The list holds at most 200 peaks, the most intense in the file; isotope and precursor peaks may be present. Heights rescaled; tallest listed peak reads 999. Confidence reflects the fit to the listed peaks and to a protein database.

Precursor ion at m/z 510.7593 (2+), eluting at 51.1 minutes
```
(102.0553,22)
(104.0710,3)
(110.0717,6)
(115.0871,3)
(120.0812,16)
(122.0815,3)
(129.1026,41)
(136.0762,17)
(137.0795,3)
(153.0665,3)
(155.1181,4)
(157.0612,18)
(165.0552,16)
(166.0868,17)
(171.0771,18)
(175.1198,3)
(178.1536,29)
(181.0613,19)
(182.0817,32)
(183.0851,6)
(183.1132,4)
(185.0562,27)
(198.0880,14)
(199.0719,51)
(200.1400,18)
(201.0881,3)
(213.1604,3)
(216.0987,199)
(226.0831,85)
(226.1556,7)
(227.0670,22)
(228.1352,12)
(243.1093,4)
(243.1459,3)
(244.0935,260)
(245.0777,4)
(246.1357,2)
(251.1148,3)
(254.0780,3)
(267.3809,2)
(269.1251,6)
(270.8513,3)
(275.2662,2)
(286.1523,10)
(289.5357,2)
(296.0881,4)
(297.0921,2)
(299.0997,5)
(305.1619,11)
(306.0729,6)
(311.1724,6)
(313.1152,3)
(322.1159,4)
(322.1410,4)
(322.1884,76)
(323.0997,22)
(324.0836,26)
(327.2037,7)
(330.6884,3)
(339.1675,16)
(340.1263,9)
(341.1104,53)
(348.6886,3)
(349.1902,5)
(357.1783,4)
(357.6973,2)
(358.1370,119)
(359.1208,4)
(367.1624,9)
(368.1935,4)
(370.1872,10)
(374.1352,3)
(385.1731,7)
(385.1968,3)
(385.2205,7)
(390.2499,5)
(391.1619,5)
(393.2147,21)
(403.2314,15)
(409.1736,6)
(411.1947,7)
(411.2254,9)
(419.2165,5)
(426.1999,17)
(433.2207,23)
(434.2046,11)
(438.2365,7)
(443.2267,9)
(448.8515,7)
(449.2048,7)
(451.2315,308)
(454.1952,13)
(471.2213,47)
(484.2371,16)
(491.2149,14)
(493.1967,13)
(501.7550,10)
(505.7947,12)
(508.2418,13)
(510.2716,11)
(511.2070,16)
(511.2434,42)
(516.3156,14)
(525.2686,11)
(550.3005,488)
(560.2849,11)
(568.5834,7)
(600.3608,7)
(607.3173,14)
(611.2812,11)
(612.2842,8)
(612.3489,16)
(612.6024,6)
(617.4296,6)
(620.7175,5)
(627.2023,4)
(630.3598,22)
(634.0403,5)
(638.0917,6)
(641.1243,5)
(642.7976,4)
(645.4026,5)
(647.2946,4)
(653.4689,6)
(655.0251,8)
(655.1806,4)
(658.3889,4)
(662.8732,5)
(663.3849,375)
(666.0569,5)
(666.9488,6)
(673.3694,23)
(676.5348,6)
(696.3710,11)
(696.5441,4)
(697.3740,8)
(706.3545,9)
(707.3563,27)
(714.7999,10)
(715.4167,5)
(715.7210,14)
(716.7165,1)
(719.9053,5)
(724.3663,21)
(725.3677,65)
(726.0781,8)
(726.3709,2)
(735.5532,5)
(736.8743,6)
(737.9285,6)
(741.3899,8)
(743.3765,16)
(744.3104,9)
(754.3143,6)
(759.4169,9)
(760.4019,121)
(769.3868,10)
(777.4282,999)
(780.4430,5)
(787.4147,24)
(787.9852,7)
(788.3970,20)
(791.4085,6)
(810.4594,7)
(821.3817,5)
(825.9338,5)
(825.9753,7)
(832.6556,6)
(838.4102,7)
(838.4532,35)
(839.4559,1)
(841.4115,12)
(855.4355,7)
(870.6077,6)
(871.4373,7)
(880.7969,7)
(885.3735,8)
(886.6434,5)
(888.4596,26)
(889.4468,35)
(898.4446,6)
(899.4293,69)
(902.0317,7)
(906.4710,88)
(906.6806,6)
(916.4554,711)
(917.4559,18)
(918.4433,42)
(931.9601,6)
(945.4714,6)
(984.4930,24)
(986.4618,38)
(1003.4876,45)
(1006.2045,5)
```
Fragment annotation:
ion	m/z
y1 +F	166.0868
y2 +R	322.1884
y3 +E	451.2315
y4 +V	550.3005
y5 +L	663.3849
y6 +N	777.4282
y7 +E	906.4710
b2 +NE	244.0935
b3 +N	358.1370
b4 +L	471.2213
b7 +VER	855.4355
y2-NH3	305.1619
y3-H2O	433.2207
y3-NH3	434.2046
y6-H2O	759.4169
y6-NH3	760.4019
y7-H2O	888.4596
y7-NH3	889.4468
b2-H2O	226.0831
b2-NH3	227.0670
b3-H2O	340.1263
b3-NH3	341.1104
b4-NH3	454.1952
b7-NH3	838.4102
b7-H2O 2+	419.2165
a2	216.0987
a4	443.2267
precursor-H2O 2+	501.7550
NL-CO internal	200.1400
LV internal	213.1604
NL internal	228.1352
ER internal	286.1523
NLV internal	327.2037
ENL-H2O internal	339.1675
ENL internal	357.1783
VER internal	385.2205
immonium E	102.0553
immonium F	120.0812
Best candidate: NENLVERF (99%)
PTMs: none; Precursor mass error: +0.4 ppm; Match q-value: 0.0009; Measured neutral mass: 1019.504 Da

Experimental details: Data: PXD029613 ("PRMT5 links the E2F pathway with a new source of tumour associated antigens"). In terms of species, the sample is from Homo sapiens. Sample conditions: strain: HCT116; material: colon cancer cells. No protease step here; the peptides were measured undigested. The peptides were measured on Orbitrap Fusion Lumos.